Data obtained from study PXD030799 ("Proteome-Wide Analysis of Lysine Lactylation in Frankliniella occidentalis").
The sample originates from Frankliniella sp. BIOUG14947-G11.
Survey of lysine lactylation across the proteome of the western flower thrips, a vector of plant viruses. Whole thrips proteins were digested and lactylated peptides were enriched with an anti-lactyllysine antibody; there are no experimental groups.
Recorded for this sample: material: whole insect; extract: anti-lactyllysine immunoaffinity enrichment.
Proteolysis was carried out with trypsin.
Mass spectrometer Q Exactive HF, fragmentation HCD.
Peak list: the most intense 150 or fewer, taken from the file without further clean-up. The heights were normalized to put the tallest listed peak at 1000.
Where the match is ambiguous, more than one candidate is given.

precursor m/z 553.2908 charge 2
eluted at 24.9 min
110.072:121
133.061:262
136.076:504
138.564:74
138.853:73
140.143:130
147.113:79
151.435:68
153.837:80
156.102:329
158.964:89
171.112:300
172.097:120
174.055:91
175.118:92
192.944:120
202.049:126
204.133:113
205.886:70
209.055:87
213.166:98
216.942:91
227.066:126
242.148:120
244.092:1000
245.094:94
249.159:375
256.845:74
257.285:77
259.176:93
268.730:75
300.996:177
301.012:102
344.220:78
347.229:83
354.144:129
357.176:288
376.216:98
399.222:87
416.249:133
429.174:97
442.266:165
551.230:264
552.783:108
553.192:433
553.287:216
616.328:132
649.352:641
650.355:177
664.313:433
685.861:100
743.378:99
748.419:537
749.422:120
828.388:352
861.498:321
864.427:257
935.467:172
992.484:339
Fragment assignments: 147.113 [y1] | 551.230 [y5] | 664.313 [y6] | 864.427 [y7] | 935.467 [y8] | 992.484 [y9] | 171.112 [b2] | 242.148 [b3] | 442.266 [b4] | 553.287 [p²⁺]
Top candidate: LGAK[Lactyl]LSDSDK [0.90]
Modified residues: lactylation on K4
Elemental formula: C46H80N12O19
Monoisotopic mass: 1104.5663 Da
Error: +0.7 ppm
Intensity explained: 21%
Backbone bonds with an ion: 6 of 9
Measured neutral mass: 1104.567 Da